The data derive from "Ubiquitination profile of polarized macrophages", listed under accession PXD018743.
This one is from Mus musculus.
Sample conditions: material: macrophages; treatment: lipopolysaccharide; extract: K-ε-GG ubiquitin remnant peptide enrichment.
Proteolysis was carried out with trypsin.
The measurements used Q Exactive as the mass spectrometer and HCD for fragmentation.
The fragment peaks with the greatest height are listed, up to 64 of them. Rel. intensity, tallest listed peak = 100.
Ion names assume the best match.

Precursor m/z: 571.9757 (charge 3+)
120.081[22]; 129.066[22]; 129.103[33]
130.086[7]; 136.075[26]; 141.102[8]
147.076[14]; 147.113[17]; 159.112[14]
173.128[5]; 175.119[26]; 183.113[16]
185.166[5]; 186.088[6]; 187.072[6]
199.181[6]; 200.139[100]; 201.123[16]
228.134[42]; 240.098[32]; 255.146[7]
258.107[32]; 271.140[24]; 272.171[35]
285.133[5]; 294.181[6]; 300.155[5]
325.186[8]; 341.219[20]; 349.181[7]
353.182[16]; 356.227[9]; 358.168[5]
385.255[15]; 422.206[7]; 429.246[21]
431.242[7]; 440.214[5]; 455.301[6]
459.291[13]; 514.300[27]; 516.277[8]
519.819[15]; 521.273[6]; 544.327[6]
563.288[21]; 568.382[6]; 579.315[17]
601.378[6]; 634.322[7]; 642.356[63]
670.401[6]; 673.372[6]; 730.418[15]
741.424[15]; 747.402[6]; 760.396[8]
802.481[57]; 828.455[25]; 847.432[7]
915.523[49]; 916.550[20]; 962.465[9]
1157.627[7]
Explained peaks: 175.119 y1+, 272.171 y2+, 385.255 y3+, 514.300 y4+, 642.356 y5+, 741.424 y6+, 828.455 y7+, 1157.627 y9+, 579.315 y9++, 258.107 b2+, 255.146 y2-NH3+, 240.098 b2-H2O+, 353.182 b3-H2O+, 440.214 b4-H2O+, 429.246 SVK[GG] internal, 516.277 SVK[GG]S internal
Top hit: EQISVK[GG]SSVQEIPR
Confidence: secure
Modified residues: a diglycine remnant of ubiquitin on K6; Elemental formula: C72H124N22O26; Theoretical neutral mass: 1712.9057 Da; Precursor error: -0.3 ppm; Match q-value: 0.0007; From protein: F-box only protein 30 (Fbxo30, Q8BJL1); Location: 155-168